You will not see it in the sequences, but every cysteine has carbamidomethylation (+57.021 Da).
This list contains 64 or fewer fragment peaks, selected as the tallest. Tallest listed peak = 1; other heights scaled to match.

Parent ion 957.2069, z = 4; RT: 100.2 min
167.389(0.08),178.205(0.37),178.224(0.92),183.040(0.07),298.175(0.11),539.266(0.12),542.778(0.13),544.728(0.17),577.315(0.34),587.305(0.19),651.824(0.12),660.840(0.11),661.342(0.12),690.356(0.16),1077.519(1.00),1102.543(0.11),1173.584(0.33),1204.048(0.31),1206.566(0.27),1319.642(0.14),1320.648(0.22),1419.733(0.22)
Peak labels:
577.315	y4
1077.519	y9
539.266	y9 2+
1206.566	y10
1319.642	y11
1204.048	y21 2+
690.356	b5
1102.543	b9
1173.584	b10
587.305	b10 2+
1320.648	b11
660.840	b11 2+
1419.733	b12
542.778	b9-H2O 2+
651.824	b11-H2O 2+
298.175	internal PIS
661.342	b11 2+ M+1
Call: K[GG]IGYNPDTVAFVPISGWNGDNM[Oxidation]LEPSANMPWFK [90%]
Modified residues: a diglycine remnant of ubiquitin on K1 and oxidation on M22 | Explained intensity: 71% | Residues whose order the peaks leave open: K1-N5, P6-V9, P13-M22, P25-M29, P30-K33

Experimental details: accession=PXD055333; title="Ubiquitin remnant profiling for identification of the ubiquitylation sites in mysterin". Species of origin: Homo sapiens. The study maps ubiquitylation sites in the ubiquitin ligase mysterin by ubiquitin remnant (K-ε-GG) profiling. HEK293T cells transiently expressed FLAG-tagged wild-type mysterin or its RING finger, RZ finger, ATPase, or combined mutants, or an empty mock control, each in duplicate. Enzyme: trypsin. How were the spectra acquired? On Orbitrap Fusion Lumos, using HCD.